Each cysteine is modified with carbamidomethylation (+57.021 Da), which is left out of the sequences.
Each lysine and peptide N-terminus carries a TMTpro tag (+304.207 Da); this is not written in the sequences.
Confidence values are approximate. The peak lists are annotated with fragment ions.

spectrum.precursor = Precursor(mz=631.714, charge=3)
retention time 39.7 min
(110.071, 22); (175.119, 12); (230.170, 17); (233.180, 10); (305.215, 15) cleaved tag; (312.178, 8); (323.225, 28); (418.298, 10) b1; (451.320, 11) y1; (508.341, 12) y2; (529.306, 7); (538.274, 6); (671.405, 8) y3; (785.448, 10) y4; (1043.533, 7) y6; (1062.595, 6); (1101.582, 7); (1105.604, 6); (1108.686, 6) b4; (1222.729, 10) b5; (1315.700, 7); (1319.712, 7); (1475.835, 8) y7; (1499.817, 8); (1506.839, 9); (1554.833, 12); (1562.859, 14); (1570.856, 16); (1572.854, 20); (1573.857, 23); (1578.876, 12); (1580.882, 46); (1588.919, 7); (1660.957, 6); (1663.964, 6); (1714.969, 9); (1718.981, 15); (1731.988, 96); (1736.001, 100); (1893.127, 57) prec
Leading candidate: IKEENYGK
How sure: 90%
Modified residues: only the fixed ones
Chemical formula: C67[13C]21H144N14[15N]6O24
Calculated monoisotopic mass: 1892.1189 Da
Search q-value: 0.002
Cleavage: one end was not made by the enzyme
Order taken from the database: none

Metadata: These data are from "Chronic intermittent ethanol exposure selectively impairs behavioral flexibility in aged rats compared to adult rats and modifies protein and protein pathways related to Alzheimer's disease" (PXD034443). Source organism: Rattus norvegicus. Sample conditions: material: hippocampus; time: aged (70 weeks old at start); tmt mix: ethanol gavage and water gavage rats; fraction: 8. Protease: trypsin. The spectra were recorded on Q Exactive HF.